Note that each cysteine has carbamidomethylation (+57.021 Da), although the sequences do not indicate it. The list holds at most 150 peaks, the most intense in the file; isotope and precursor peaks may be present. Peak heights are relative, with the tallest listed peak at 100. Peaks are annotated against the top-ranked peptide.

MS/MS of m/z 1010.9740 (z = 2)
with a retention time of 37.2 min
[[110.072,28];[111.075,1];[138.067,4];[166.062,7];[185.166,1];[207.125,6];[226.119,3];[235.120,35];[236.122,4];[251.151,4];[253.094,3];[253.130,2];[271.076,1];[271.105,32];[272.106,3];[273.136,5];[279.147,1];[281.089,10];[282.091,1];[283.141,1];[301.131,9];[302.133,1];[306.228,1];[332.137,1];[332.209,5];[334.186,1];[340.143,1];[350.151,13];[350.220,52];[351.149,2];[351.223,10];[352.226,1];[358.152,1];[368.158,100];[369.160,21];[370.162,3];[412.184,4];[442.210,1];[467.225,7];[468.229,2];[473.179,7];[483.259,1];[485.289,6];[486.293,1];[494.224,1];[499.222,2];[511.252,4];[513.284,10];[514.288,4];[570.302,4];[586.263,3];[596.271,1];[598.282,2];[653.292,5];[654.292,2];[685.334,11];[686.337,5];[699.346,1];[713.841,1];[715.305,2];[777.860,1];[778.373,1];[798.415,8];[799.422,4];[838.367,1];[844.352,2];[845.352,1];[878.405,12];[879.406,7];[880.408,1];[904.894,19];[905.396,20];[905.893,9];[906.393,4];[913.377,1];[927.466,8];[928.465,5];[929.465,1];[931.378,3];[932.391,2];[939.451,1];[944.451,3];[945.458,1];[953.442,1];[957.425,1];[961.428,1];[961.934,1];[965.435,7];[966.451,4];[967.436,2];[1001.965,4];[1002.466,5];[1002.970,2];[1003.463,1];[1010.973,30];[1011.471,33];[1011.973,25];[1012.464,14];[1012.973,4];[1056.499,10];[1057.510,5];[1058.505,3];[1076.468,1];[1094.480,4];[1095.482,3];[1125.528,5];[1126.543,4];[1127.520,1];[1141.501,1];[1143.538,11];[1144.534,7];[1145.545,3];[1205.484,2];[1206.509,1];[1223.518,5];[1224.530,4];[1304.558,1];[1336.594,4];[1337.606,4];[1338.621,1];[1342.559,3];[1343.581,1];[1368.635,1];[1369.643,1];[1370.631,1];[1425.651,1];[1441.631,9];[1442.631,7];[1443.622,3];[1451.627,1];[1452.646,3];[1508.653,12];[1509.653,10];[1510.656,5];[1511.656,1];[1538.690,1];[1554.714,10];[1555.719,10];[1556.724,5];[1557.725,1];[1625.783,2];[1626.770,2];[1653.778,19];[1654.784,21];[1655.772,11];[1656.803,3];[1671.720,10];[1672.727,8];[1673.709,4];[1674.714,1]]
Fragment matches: 110.072 (Imm-H) | 111.075 (Imm-H isotope) | 185.166 (a2) | 207.125 (int(PH-CO)) | 226.119 (int(PQ)) | 235.120 (int(PH)) | 236.122 (int(PH) isotope) | 251.151 (int(LH)) | 253.094 (y2-H2O) | 271.105 (y2) | 272.106 (y2 isotope) | 273.136 (int(HY-CO)) | 283.141 (int(PQG)) | 301.131 (int(HY)) | 302.133 (int(HY) isotope) | 332.209 (b3-H2O) | 334.186 (int(VPH)) | 350.151 (y3-H2O) | 350.220 (b3) | 351.223 (b3 isotope) | 352.226 (b3 2nd isotope) | 358.152 (int(HYG)) | 368.158 (y3) | 369.160 (y3 isotope) | 370.162 (y3 2nd isotope) | 412.184 (int(PQGE)) | 467.225 (y4) | 468.229 (y4 isotope) | 473.179 (int(HYGD)) | 485.289 (a4) | 486.293 (a4 isotope) | 511.252 (int(PQGEV)) | 513.284 (b4) | 514.288 (b4 isotope) | 570.302 (b5) | 596.271 (y5) | 653.292 (y6) | 654.292 (y6 isotope) | 685.334 (b6) | 686.337 (b6 isotope) | 777.860 (b14++) | 798.415 (b7) | 799.422 (b7 isotope) | 878.405 (y8) | 879.406 (y8 isotope) | 880.408 (y8 2nd isotope) | 904.894 (y16++) | 905.396 (y16++ isotope) | 905.893 (y16++ 2nd isotope) | 906.393 (y16++ 3rd isotope) | 927.466 (b8) | 928.465 (b8 isotope) | 929.465 (b8 2nd isotope) | 944.451 (b17++) | 961.428 (y17++) | 961.934 (y17++ isotope) | 965.435 (y9) | 1001.965 (p-H2O++) | 1002.466 (p-H2O++ isotope) | 1002.970 (p-H2O++ 2nd isotope) | 1003.463 (p-H2O++ 3rd isotope) | 1010.973 (p++) | 1011.471 (p++ isotope) | 1011.973 (p++ 2nd isotope) | 1056.499 (b9) | 1057.510 (b9 isotope) | 1058.505 (b9 2nd isotope) | 1076.468 (y10-H2O) | 1094.480 (y10) | 1095.482 (y10 isotope) | 1125.528 (b10-H2O) | 1143.538 (b10) | 1144.534 (b10 isotope) | 1145.545 (b10 2nd isotope) | 1206.509 (y11-NH3) | 1223.518 (y11) | 1224.530 (y11 isotope) | 1336.594 (y12) | 1337.606 (y12 isotope) | 1368.635 (b12) | 1369.643 (b12 isotope) | 1451.627 (y13) | 1508.653 (y14) | 1509.653 (y14 isotope) | 1510.656 (y14 2nd isotope) | 1511.656 (y14 3rd isotope) | 1554.714 (b14) | 1555.719 (b14 isotope) | 1556.724 (b14 2nd isotope) | 1557.725 (b14 3rd isotope) | 1625.783 (a15) | 1653.778 (b15) | 1654.784 (b15 isotope) | 1671.720 (y15) | 1672.727 (y15 isotope)
Peptide: VLHYGDLEESPQGEVPHD
Confidence in the match: 99%
Also possible: none
Chemical formula: C88H129N23O32 | Matched intensity: 85% | Bond coverage: 16 of 17 | Protein match: Engulfment and cell motility protein 1 (ELMO1, Q92556) | Residues: 585-602 | Organism: Homo sapiens | Observed mass: 2019.933 Da | Order not fixed by the main ion series: P11-Q12

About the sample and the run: Taxonomy: Homo sapiens. Fragmentation by HCD.